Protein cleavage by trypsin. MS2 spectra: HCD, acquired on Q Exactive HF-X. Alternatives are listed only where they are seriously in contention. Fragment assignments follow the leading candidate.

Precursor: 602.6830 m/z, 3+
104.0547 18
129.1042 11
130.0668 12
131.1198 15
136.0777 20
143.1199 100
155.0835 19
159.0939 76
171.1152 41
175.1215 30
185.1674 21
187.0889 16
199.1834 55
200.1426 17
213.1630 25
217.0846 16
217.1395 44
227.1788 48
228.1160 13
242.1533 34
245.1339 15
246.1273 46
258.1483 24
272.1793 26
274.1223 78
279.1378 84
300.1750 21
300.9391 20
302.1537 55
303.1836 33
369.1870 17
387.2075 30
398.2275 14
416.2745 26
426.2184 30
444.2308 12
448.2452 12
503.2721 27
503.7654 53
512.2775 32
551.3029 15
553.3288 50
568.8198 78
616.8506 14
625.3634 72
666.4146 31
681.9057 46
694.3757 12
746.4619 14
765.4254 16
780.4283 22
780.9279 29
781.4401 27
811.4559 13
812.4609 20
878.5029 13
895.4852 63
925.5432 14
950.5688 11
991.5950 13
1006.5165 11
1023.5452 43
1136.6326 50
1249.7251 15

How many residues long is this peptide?
15 residues long.

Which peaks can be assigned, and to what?
175.1215: y(1), 303.1836: y(2), 553.3288: y(4), 666.4146: y(5), 781.4401: y(6), 895.4852: y(7), 448.2452: y(7) 2+, 1023.5452: y(8), 512.2775: y(8) 2+, 1136.6326: y(9), 568.8198: y(9) 2+, 1249.7251: y(10), 625.3634: y(10) 2+, 681.9057: y(11) 2+, 171.1152: b(2), 258.1483: b(3), 444.2308: b(4), 1006.5165: y(8)-NH3, 503.2721: y(8)-H2O 2+, 503.7654: y(8)-NH3 2+, 616.8506: y(10)-NH3 2+, 426.2184: b(4)-H2O, 143.1199: a(2), 199.1834: II-CO internal, 227.1788: II internal, 242.1533: LQ internal, 246.1273: SW-CO internal, 272.1793: WI-CO internal, 274.1223: SW internal, 300.1750: WI internal, 387.2075: LSW internal, 159.0939: immonium W

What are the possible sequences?
#1 GLSWIILQNDIHIQR (very high, 99%)

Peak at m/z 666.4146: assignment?
For m/z 666.4146, the assignment is y(5): the last 5 residues (IHIQR), charge 1+.